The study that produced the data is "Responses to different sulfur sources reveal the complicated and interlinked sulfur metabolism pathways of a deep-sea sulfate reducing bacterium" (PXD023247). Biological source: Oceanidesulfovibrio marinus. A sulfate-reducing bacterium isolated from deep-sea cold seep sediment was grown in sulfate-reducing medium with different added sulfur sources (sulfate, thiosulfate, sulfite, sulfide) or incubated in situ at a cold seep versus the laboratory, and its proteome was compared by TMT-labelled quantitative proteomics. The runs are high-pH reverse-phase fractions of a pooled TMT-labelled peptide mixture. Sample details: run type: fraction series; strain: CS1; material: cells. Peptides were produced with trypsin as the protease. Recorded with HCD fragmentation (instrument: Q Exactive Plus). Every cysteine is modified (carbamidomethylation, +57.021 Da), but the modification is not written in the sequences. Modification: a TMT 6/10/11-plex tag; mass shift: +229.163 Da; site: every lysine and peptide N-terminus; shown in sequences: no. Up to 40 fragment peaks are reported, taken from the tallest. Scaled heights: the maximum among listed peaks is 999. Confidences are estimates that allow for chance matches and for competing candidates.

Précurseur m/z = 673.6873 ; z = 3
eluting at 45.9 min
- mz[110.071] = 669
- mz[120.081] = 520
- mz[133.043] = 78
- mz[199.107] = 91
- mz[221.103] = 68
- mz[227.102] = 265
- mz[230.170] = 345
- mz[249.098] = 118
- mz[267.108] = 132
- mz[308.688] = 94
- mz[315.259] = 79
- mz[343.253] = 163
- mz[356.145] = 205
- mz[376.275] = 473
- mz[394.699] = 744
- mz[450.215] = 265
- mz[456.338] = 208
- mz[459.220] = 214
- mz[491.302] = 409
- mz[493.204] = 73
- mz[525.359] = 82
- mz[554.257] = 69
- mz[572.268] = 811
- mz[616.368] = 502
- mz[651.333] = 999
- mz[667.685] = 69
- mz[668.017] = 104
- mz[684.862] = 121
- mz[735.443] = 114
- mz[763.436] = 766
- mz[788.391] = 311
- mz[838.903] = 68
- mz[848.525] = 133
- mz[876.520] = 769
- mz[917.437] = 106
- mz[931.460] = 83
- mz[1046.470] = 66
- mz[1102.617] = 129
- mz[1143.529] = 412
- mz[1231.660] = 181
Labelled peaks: 376.28: y1 | 491.30: y2 | 651.33: y3 | 788.39: y4 | 394.70: y4++ | 917.44: y5 | 459.22: y5++ | 1046.47: y6 | 1143.53: y7 | 572.27: y7++ | 838.90: y11++ | 343.25: b1 | 456.34: b2 | 616.37: b3 | 763.44: b4 | 876.52: b5 | 1102.62: b7 | 1231.66: b8 | 684.86: b9++ | 450.22: y5-H2O++ | 315.26: a1 | 735.44: a4 | 848.53: a5 | 667.69: precursor-H2O+++ | 668.02: precursor-NH3+++ | 199.11: internal PE-CO | 227.10: internal PE | 249.10: internal EH-H2O | 267.11: internal EH | 356.15: internal PEE | 493.20: internal PEEH | 110.07: imm. H | 120.08: imm. F | 133.04: imm. C(cam) | 230.17: intact tag
Candidate: LLCFLPEEHCDK [99%]
Modifications: only the fixed ones | Backbone bonds with an ion: 11 of 11 | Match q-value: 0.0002 | Species: Oceanidesulfovibrio marinus | Measured neutral mass: 2018.040 Da | Order not fixed by the main ion series: none